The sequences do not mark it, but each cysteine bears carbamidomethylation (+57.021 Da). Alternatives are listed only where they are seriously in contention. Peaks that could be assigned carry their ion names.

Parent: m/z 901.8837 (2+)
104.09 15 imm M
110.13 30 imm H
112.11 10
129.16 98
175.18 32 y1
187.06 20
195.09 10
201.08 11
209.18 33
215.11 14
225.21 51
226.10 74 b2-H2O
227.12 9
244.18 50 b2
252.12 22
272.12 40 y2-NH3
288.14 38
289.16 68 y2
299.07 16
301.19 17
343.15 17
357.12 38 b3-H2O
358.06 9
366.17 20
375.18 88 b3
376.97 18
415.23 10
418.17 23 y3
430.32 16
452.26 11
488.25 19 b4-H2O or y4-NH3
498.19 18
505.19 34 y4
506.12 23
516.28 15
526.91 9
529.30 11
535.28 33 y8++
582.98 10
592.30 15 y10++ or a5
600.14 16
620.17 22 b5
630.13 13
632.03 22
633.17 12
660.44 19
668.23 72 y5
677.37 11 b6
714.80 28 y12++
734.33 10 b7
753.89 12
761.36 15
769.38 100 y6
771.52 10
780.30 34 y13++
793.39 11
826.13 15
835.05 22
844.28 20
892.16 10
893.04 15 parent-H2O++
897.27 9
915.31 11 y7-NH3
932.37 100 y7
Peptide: DKMMNGGHYTYSENR
Est. probability: 99%
Modified residues: none; Chemical formula: C74H111N23O26S2; Monoisotopic mass: 1801.7512 Da; Precursor error: +0.9 ppm; Matched intensity: 56%; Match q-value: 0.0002; Order taken from the database: D1-K2, M4-N5

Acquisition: Enzyme: trypsin. These spectra were measured on Orbitrap Fusion Lumos. Fragments were measured at unit resolution, so match them within 0.5 m/z.